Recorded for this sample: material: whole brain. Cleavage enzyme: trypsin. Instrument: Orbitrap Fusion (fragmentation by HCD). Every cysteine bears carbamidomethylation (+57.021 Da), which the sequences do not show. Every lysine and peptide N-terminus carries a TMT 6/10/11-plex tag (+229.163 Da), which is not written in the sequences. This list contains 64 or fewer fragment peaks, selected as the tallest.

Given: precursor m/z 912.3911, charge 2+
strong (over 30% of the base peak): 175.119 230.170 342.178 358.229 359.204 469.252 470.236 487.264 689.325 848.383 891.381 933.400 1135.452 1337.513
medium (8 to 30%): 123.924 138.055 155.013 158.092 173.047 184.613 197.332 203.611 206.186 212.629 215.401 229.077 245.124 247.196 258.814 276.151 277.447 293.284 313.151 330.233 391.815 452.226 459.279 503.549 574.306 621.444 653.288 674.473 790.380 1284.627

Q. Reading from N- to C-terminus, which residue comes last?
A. Arginine (R).

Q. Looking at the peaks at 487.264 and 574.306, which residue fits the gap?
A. They sit 87.042 apart, and that matches serine (S) (residue mass 87.032).

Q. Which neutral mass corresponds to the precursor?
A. Multiplying (m/z − 1.00728) by 2 gives a neutral mass of 1822.768 Da.

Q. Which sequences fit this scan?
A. {"QESDEDSDSDQPSR": "near certain, 99%"}

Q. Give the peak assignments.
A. 175.119 -> y1, 359.204 -> y3, 891.381 -> y8, 358.229 -> b1, 487.264 -> b2, 574.306 -> b3, 689.325 -> b4, 933.400 -> b6, 1135.452 -> b8, 1337.513 -> b10, 158.092 -> y1-NH3, 245.124 -> y2-NH3, 342.178 -> y3-NH3, 469.252 -> y4-H2O, 330.233 -> a1, 459.279 -> a2, 313.151 -> int(QPS), 230.170 -> tag ion

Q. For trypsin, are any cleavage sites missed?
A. No, none.

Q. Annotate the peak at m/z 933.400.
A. m/z 933.400, ion b6, the first 6 residues (QESDED), charge 1+.